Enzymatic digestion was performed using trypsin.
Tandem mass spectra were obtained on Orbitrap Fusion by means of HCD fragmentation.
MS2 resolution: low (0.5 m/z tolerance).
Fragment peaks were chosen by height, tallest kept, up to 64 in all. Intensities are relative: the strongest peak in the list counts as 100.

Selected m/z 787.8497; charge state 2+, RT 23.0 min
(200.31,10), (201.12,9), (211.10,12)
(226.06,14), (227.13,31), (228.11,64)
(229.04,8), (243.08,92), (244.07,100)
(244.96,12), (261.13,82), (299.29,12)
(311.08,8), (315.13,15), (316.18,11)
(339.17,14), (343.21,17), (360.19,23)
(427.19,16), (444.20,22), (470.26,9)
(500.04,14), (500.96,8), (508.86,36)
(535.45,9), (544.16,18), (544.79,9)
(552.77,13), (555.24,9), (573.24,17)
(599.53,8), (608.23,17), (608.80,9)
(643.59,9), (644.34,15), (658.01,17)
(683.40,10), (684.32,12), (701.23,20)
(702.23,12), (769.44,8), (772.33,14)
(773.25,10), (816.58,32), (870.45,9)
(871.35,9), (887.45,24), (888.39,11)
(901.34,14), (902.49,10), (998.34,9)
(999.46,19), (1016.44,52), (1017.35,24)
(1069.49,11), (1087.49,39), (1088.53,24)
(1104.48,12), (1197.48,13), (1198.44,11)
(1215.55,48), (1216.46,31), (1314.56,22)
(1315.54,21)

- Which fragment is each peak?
  - 261.13: y_2
- 360.19: y_3
- 315.13: b_3
- 444.20: b_4
- 701.23: b_6
- 887.45: b_8
- 1016.44: b_9
- 508.86: b_9(2+)
- 1087.49: b_10
- 1215.55: b_11
- 608.23: b_11(2+)
- 1314.56: b_12
- 658.01: b_12(2+)
- 243.08: y_2-H2O
- 244.07: y_2-NH3
- 343.21: y_3-NH3
- 470.26: y_4-H2O
- 427.19: b_4-NH3
- 555.24: b_5-NH3
- 683.40: b_6-H2O
- 684.32: b_6-NH3
- 870.45: b_8-NH3
- 998.34: b_9-H2O
- 999.46: b_9-NH3
- 1069.49: b_10-H2O
- 1197.48: b_11-H2O
- 888.39: b_8 isotope
- 1017.35: b_9 isotope
- 1088.53: b_10 isotope
- 1198.44: b_11-H2O isotope
- 1216.46: b_11 isotope
- 1315.54: b_12 isotope

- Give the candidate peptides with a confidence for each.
  * ANEEKEDAEAQVQN [very high]

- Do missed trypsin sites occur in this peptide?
  The sequence shows 1: after K5.

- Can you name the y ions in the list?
  y2 and y3.

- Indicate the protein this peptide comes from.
  Uncharacterized protein At2g34160 (At2g34160, O22969), residues 117 to 130; the same sequence is also encoded elsewhere (other genes: 1).

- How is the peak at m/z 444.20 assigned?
  Peak at m/z 444.20, assigned b_4: the first 4 residues (ANEE), charge 1+.